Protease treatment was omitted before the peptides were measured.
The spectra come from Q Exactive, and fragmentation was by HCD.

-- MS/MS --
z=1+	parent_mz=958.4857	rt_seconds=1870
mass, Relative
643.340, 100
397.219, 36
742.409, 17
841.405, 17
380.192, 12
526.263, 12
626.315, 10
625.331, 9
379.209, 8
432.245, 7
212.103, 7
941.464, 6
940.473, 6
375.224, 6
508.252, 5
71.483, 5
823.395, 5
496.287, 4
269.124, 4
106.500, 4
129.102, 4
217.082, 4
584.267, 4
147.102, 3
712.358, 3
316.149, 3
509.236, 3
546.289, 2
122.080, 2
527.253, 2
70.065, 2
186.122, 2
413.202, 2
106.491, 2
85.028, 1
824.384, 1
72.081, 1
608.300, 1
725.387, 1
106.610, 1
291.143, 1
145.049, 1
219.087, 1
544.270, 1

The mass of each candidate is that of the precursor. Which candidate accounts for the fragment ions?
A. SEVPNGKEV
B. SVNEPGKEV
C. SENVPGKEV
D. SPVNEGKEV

Option: A; peptide: SEVPNGKEV. Matched b and y ions: 11 for A, 6 for B, 8 for C and 6 for D.

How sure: 99%
Fragment matches:
70.065	Imm-P
72.081	Imm-V
186.122	internal GK
212.103	internal PN
217.082	b2
269.124	internal PNG
316.149	b3
375.224	y3
397.219	internal PNGK
413.202	b4
432.245	y4
509.236	b5-H2O
526.263	internal PNGKE
546.289	y5
584.267	b6
625.331	y6-H2O
626.315	y6-NH3
643.340	y6
712.358	b7
725.387	y7-NH3
742.409	y7
823.395	b8-H2O
824.384	b8-NH3
841.405	b8
940.473	precursor-H2O
941.464	precursor-NH3